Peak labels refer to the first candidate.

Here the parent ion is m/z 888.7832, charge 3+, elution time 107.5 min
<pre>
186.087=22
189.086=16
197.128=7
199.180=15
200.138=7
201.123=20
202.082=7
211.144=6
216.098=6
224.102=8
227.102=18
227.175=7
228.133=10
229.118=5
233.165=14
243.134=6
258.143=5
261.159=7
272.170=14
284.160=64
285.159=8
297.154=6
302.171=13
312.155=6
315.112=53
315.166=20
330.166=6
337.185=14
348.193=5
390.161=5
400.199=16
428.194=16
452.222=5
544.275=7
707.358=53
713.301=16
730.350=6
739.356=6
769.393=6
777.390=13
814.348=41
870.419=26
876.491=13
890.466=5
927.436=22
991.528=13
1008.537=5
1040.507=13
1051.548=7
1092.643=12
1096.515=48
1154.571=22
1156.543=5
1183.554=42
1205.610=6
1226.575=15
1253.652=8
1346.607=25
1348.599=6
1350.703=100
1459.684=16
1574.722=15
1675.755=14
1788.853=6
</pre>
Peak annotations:
- b2, 189.086
- b3-H2O, 284.160
- int. INS-H2O, 297.154
- b3, 302.171
- int. LTD-H2O, 312.155
- int. INS, 315.166
- int. LTD, 330.166
- int. SLF, 348.193
- y6, 707.358
- y12++, 730.350
- y7, 870.419
- y9, 1096.515
- y10, 1183.554
- y11, 1346.607
- y12, 1459.684
- y13, 1574.722
- y14, 1675.755
- y15, 1788.853
Assignment: STLINSLFLTDLYSPEYPGPSH(+57.02)R - 65%
Measured neutral mass: 2663.328 Da

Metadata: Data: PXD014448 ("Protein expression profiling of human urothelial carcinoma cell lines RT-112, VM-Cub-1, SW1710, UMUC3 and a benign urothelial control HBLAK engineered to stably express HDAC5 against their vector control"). This one is from Homo sapiens. Experimental condition: strain: UM-UC-3; material: cultured cells; genotype: empty vector control; health: urothelial carcinoma; medium: DMEM GlutaMAX with 10% fetal calf serum. The peptides result from digestion with trypsin. Instrument: Q Exactive, HCD.